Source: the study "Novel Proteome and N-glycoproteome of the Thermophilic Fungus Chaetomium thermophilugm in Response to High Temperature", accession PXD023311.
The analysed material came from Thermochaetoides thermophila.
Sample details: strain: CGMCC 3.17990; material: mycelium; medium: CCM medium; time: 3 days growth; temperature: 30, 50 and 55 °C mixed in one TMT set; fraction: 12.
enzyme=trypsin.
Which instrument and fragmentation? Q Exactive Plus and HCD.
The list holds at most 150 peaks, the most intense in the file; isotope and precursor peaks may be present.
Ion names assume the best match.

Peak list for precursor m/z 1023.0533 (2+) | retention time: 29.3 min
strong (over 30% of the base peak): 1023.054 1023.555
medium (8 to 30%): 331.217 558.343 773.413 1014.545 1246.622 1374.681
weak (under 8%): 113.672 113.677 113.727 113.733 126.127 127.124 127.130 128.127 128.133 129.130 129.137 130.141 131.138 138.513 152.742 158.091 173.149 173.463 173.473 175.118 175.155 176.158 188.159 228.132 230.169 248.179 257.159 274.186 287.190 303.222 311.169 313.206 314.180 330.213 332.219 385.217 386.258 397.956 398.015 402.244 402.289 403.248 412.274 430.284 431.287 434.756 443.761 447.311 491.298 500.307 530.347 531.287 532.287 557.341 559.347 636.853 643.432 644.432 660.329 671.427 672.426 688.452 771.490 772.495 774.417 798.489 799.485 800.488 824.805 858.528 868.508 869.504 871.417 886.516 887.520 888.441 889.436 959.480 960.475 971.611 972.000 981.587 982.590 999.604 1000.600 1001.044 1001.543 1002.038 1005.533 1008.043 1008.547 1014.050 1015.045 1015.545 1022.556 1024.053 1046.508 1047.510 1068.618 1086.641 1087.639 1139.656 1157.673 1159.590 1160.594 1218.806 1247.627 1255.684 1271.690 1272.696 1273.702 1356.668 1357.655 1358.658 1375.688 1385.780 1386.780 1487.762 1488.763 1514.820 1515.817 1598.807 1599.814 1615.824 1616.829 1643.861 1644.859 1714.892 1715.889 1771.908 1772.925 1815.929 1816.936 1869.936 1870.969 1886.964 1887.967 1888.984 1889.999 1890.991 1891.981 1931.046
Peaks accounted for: 175.118 [y1]; 274.186 [y2]; 402.244 [y4]; 531.287 [y5]; 660.329 [y6]; 773.413 [y7]; 888.441 [y8]; 959.480 [y9]; 1046.508 [y10]; 1159.590 [y11]; 1246.622 [y12]; 1374.681 [y13]; 1487.762 [y14]; 1615.824 [y15]; 331.217 [b1]; 430.284 [b2]; 558.343 [b3]; 671.427 [b4]; 799.485 [b5]; 886.516 [b6]; 999.604 [b7]; 1086.641 [b8]; 1157.673 [b9]; 1272.696 [b10]; 1385.780 [b11]; 1514.820 [b12]; 1643.861 [b13]; 1714.892 [b14]; 1771.908 [b15]; 158.091 [y1-NH3]; 257.159 [y2-NH3]; 314.180 [y3-NH3]; 385.217 [y4-NH3]; 871.417 [y8-NH3]; 1356.668 [y13-H2O]; 1357.655 [y13-NH3]; 1598.807 [y15-NH3]; 412.274 [b2-H2O]; 868.508 [b6-H2O]; 981.587 [b7-H2O]; 1068.618 [b8-H2O]; 1139.656 [b9-H2O]; 303.222 [a1]; 402.289 [a2]; 530.347 [a3]; 643.432 [a4]; 771.490 [a5]; 858.528 [a6]; 971.611 [a7]; 1014.050 [precursor-H2O 2+]; 1014.545 [precursor-NH3 2+]; 1023.054 [precursor 2+]; 228.132 [internal-VQ]; 230.169 [whole tag]; 126.127 [reporter ion]; 127.124 [reporter ion]; 127.130 [reporter ion]; 128.127 [reporter ion]; 128.133 [reporter ion]; 129.130 [reporter ion]; 129.137 [reporter ion]; 130.141 [reporter ion]; 131.138 [reporter ion]; 332.219 [b1 13C]; 403.248 [y4 13C]; 431.287 [b2 13C]; 532.287 [y5 13C]; 559.347 [b3 13C]; 644.432 [a4 13C]; 672.426 [b4 13C]; 772.495 [a5 13C]; 774.417 [y7 13C]; 800.488 [b5 13C]; 869.504 [b6-H2O 13C]; 887.520 [b6 13C]; 960.475 [y9 13C]; 982.590 [b7-H2O 13C]; 1000.600 [b7 13C]; 1015.045 [precursor-NH3 2+ 13C]; 1015.545 [precursor-NH3 2+ 13C2]; 1023.555 [precursor 2+ 13C]; 1024.053 [precursor 2+ 13C2]; 1047.510 [y10 13C]; 1087.639 [b8 13C]; 1160.594 [y11 13C]; 1247.627 [y12 13C]; 1273.702 [b10 13C]; 1358.658 [y13-NH3 13C]; 1375.688 [y13 13C]; 1386.780 [b11 13C]; 1488.763 [y14 13C]; 1515.817 [b12 13C]; 1599.814 [y15-NH3 13C]; 1616.829 [y15 13C]; 1644.859 [b13 13C]; 1715.889 [b14 13C]; 1772.925 [b15 13C]
Putative peptide: (+229.16)-TVQIQSISADIEEAGVR, very high, 99%
Mods: a TMT 6/10/11-plex tag on the N-terminus; Chemical formula: C84[13C]4H150N23[15N]O31; Theoretical neutral mass: 2044.1003 Da; Share of listed intensity explained: 89%; Bonds covered: 16 of 16; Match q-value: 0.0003; Protein's organism: Chaetomium thermophilum; Order not shown by the fragments: none